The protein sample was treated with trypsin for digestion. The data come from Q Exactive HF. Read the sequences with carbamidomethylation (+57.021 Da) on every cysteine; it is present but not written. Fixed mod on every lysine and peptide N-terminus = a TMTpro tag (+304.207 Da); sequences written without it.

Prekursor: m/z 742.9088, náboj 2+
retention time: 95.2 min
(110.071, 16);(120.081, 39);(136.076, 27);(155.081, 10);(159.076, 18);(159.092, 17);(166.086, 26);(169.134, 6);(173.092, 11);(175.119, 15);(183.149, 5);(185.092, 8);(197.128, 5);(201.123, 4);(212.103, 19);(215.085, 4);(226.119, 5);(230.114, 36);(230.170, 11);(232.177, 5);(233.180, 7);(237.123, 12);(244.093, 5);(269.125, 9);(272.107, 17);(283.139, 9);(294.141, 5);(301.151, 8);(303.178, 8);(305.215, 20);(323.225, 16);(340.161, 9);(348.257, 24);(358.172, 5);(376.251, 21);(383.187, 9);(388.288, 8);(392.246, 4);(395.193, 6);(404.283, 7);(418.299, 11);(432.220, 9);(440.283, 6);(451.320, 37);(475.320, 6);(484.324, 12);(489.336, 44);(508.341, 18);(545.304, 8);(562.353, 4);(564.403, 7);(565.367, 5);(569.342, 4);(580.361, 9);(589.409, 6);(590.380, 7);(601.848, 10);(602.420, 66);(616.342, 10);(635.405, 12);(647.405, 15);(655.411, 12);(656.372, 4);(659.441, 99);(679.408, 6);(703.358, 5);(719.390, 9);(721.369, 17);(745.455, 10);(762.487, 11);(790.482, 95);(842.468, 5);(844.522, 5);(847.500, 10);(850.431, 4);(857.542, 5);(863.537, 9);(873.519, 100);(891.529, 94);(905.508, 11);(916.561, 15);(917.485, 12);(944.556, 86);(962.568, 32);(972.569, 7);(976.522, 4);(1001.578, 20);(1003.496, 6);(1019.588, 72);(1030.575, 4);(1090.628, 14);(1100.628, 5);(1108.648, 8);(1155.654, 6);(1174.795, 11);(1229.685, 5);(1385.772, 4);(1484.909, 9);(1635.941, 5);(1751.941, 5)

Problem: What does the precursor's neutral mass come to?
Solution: First m/z − 1.00728, then × 2: 1483.803 Da.

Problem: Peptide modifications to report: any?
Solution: No, none to report.

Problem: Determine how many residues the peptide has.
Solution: It has 13 residues.

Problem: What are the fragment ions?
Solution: 166.09 y_1 +F; 237.12 y_2 +A; 294.14 y_3 +G; 395.19 y_4 +T; 376.25 b_1 +A; 489.34 b_2 +L; 602.42 b_3 +I; 659.44 b_4 +G; 790.48 b_5 +M; 891.53 b_6 +T; 962.57 b_7 +A; 1019.59 b_8 +G; 1090.63 b_9 +A; 873.52 b_6-H2O; 944.56 b_7-H2O; 1001.58 b_8-H2O; 348.26 a_1; 762.49 a_5; 863.54 a_6; 155.08 int TA-H2O; 159.08 int TG; 173.09 int TA; 212.10 int TAG-H2O; 230.11 int TAG; 301.15 int TAGA; 120.08 Imm-F; 305.22 cleaved tag

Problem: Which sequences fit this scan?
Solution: ALIGMTAGATGAF 99%

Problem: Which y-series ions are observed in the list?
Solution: y1, y2, y3 and y4.

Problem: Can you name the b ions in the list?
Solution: b1, b2, b3, b4, b5, b6, b7, b8 and b9.